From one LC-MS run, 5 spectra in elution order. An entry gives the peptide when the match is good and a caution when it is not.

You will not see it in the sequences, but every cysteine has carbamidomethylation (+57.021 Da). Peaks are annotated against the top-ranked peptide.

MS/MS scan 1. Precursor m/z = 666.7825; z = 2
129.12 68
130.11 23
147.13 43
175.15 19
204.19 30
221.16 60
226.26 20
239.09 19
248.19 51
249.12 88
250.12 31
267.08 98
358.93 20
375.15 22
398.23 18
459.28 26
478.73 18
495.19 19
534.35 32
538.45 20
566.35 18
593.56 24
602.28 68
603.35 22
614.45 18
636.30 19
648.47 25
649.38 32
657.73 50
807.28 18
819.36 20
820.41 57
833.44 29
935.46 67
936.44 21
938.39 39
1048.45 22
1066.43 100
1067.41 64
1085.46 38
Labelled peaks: 147.13 y(1) +K, 248.19 y(2) +T, 636.30 y(5) +NHD[+21.9819], 375.15 y(6)++ +I, 820.41 y(7) +A, 935.46 y(8) +D, 1066.43 y(9) +M, 602.28 y(10)++ +H, 267.08 b(2) +EH, 398.23 b(3) +M, 1085.46 b(9), 129.12 y(1)-H2O, 459.28 y(8)-H2O++, 1048.45 y(9)-H2O, 249.12 b(2)-H2O, 495.19 b(4)-H2O, 239.09 a(2), 657.73 prec-H2O++, 936.44 y(8) M+1, 1067.41 y(9) M+1
ID: EHMDAINHDTK with a sodium ion in place of a proton (+21.982 Da) (unlocalised)
Confidence: 90%

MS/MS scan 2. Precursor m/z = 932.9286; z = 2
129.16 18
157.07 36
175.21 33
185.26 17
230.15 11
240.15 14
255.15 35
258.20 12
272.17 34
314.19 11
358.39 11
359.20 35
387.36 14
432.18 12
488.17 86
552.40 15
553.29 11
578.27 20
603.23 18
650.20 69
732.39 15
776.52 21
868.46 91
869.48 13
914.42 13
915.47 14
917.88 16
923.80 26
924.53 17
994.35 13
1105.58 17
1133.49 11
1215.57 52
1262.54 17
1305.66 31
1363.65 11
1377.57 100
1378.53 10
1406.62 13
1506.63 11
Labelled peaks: 175.21 y(1) +R, 272.17 y(2) +P, 359.20 y(3) +S, 488.17 y(4) +E, 603.23 y(5) +D, 732.39 y(6) +E, 1215.57 y(10), 776.52 y(13)++ +QAD[+21.9819], 185.26 b(2) +AI, 314.19 b(3) +E, 650.20 b(6) +QAD[+21.9819], 1133.49 b(10), 1262.54 b(11) +E, 1377.57 b(12) +D, 1506.63 b(13) +E, 255.15 y(2)-NH3, 1406.62 y(12)-NH3, 157.07 a(2), 1105.58 a(10), 923.80 prec-H2O++, 1378.53 b(12) M+1
ID: AIEQADLLQEEDESPR plus a sodium ion in place of a proton (+21.982 Da), site not determined
Confidence: 90%

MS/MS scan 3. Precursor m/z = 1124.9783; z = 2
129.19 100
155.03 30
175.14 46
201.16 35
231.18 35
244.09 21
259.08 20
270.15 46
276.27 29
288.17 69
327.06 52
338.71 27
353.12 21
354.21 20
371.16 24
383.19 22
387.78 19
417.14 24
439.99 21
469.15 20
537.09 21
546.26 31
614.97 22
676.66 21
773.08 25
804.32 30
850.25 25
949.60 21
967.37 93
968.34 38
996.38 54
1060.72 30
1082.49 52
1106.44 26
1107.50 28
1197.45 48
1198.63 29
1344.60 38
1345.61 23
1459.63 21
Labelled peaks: 175.14 y(1) +R, 288.17 y(2) +I, 417.14 y(3) +E, 546.26 y(4) +E, 804.32 y(6) +EE, 967.37 y(7) +Y, 1082.49 y(8) +D, 1197.45 y(9) +D, 1344.60 y(10) +F, 1459.63 y(11) +N[+0.9840], 276.27 b(2) +FK, 270.15 y(2)-H2O, 259.08 b(2)-NH3, 469.15 b(5)-H2O, 968.34 y(7) M+1, 1198.63 y(9) M+1, 1345.61 y(10) M+1
ID: FKGPGDTSN[+0.9840]FDDYEEEEIR
Confidence: 95%

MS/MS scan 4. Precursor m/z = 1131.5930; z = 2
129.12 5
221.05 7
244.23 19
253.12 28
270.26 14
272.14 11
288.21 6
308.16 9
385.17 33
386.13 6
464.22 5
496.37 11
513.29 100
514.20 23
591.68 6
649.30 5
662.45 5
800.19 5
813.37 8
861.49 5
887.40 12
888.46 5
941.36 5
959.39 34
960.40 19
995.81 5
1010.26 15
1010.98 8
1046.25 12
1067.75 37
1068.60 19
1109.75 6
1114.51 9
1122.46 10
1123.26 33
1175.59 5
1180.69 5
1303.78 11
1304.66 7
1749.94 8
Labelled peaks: 244.23 y(2) +PK, 513.29 y(4) +LR, 1303.78 y(11), 800.19 y(14)++ +GTD[+21.9819], 221.05 b(2) +GY, 308.16 b(3) +S, 959.39 b(10), 662.45 b(13)++ +NHL, 1749.94 b(17), 1010.26 b(19)++ +LR, 129.12 y(1)-H2O, 496.37 y(4)-NH3, 941.36 b(10)-H2O, 1122.46 prec-H2O++, 514.20 y(4) M+1, 960.40 b(10) M+1, 1304.66 y(11) M+1
ID: GYSLVSGGTDNHLVLVDLRPK + a sodium ion in place of a proton (+21.982 Da) (site open)
Confidence: 40%

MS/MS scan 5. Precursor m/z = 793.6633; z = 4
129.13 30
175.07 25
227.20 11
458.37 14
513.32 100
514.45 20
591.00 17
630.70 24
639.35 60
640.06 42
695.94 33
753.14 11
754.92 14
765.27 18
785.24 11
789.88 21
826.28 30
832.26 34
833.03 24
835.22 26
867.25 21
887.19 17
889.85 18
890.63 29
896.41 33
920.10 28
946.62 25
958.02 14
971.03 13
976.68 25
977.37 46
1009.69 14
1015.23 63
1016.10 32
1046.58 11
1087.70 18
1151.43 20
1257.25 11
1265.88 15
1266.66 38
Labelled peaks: none
ID: not identified

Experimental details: Biological source: Homo sapiens. Digestion protease: trypsin. Note that the data were acquired on Q Exactive HF with HCD fragmentation. Fragment masses are of low resolution, good to about 0.5 m/z.